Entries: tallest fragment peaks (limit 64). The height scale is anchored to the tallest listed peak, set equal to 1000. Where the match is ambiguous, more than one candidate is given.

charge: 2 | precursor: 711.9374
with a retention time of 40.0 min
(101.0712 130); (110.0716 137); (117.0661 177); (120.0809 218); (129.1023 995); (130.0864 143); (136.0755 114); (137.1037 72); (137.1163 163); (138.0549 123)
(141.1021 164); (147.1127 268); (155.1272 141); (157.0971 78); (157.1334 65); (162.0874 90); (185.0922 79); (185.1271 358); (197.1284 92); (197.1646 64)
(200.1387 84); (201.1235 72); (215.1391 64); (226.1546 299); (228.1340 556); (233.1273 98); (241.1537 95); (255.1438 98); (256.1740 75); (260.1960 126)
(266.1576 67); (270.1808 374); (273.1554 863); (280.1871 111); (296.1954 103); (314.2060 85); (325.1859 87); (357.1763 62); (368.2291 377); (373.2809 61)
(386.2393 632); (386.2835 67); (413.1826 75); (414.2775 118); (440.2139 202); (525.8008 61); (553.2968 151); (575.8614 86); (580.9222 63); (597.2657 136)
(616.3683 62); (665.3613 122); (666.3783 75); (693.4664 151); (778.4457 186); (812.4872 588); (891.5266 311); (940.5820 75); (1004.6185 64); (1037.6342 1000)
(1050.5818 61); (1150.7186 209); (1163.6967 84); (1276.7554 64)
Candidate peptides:
  SK[Carbamidomethyl]LPKPVQDLIK (0.50)
  [Carbamidomethyl]-SKLPKPVQDLIK (0.20)
These differ only in where the modification sits.
Precursor neutral mass: 1421.860 Da
Peak labels, taking the likeliest candidate: 101.0712 = imm(Q); 129.1023 = y1-H2O; 130.0864 = y1-NH3; 147.1127 = y1; 197.1284 = int PV; 200.1387 = int VQ-CO; 226.1546 = int PK; 228.1340 = int VQ; 255.1438 = b2-H2O; 260.1960 = y2; 273.1554 = b2; 325.1859 = int PVQ; 357.1763 = int QDL; 368.2291 = b3-H2O; 373.2809 = y3; 386.2393 = b3; 440.2139 = int PVQD; 525.8008 = b9 2+; 553.2968 = int PVQDL; 575.8614 = y10 2+; 616.3683 = y5; 665.3613 = int PKPVQD; 666.3783 = int PVQDLI; 812.4872 = y7; 940.5820 = y8; 1037.6342 = y9; 1150.7186 = y10; 1276.7554 = b11

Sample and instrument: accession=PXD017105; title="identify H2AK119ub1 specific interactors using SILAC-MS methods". Sample species: Homo sapiens. Sample details: strain: HEK293T; material: nuclear extract pull-down; extract: mononucleosome pull-down, in-gel digest; bait: H2AK119ub1 mononucleosome and unmodified H2A mononucleosome mixed. The proteins were cleaved with trypsin. The peptide ions were fragmented by HCD; the mass spectrometer was Q Exactive.